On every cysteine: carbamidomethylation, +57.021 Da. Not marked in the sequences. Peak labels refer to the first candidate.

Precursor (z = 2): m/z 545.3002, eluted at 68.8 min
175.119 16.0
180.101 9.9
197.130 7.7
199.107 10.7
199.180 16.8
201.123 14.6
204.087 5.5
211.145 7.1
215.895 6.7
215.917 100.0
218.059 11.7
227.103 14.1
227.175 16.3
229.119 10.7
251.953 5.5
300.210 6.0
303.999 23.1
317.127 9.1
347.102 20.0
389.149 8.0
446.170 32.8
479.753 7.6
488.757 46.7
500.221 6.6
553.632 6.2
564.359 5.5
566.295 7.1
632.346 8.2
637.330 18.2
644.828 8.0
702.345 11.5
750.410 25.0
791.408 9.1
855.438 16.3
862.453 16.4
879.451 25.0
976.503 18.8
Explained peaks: 488.757: y8^2; 879.451: y7; 750.410: y6; 976.503: y8; 637.330: y5; 175.119: y1; 479.753: y8-H2O^2; 211.145: b2; 566.295: y4
Interpretation: IPELAEYVR
P(correct): 99%
Chemical formula: C50H80N12O15; Mass error: -0.7 ppm; Share of listed intensity explained: 29%; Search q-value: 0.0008; Protein match: Protein CutA homolog isoform X1 (LOC100535353, A0AC58JSW2); Organism: Danio rerio; Measured neutral mass: 1088.586 Da; Order taken from the database: E6-V8

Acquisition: Taxonomy: Danio rerio. Conditions of this sample: material: photoreceptor outer segments (retina); genotype: bbs1 knockout; time: adult, 5 months; extract: sucrose gradient enriched outer segments. Digest: trypsin. Recorded with HCD fragmentation (instrument: Q Exactive HF).